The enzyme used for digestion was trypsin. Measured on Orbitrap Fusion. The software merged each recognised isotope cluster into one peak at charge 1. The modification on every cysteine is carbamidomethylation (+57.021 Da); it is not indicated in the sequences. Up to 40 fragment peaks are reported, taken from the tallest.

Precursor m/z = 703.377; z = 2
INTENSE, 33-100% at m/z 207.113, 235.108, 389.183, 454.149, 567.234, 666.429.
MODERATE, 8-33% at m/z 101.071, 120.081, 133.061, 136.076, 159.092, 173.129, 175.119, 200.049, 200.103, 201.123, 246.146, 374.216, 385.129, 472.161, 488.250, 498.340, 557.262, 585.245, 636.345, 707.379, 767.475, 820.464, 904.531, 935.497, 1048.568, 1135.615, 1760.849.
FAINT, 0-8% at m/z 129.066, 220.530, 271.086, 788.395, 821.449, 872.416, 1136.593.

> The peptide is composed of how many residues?
15 amino acid residues.

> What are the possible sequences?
{"AGAASLDLAYVAAGR": "confident, 99%"}

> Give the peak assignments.
175.119  y1 +R
374.216  y4 +AAG
636.345  y6 +YV
707.379  y7 +A
820.464  y8 +L
935.497  y9 +D
1048.568  y10 +L
1135.615  y11 +S
129.066  b2 +AG
200.103  b3 +A
101.071  a2
136.076  imm(Y)